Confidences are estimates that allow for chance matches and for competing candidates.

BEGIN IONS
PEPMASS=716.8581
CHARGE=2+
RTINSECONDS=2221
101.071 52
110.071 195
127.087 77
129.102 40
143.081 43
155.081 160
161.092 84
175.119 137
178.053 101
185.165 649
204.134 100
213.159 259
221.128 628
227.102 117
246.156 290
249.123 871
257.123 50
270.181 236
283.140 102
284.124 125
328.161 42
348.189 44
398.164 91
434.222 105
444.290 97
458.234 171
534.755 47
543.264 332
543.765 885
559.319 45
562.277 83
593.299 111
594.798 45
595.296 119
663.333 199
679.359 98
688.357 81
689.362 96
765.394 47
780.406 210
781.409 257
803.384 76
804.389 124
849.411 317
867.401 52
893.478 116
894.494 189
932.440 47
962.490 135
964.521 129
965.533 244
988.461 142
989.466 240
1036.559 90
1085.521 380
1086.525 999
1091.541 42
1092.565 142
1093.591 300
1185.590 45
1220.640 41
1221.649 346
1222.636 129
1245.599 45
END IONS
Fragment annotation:
mz,ion
175.119,y1
444.290,y4
559.319,y5
688.357,y6
803.384,y7
988.461,y9
1085.521,y10
543.264,y10^2
249.123,b2
348.189,b3
534.755,y10-NH3^2
221.128,a2
283.140,internal PGQ
398.164,internal PGQD
101.071,imm. Q
Proposed sequence: TFVPGQDEDAVVR
Match confidence: very high, 99%
Modified residues: none | Chemical formula: C62H97N17O22 | Error: +1.6 ppm | Backbone bonds with an ion: 8 of 12
Likely interfering peptide: VLGAGAAITTATSTAK (2+, m/z 716.90): b2 213.159, b3 270.181, y7 679.359, y8 780.406, y10 964.521, y14 1220.640

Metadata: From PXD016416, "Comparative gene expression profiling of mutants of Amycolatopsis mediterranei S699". The sample originates from Amycolatopsis mediterranei S699. Enzymatic digestion was performed using trypsin. Source instrument: Q Exactive.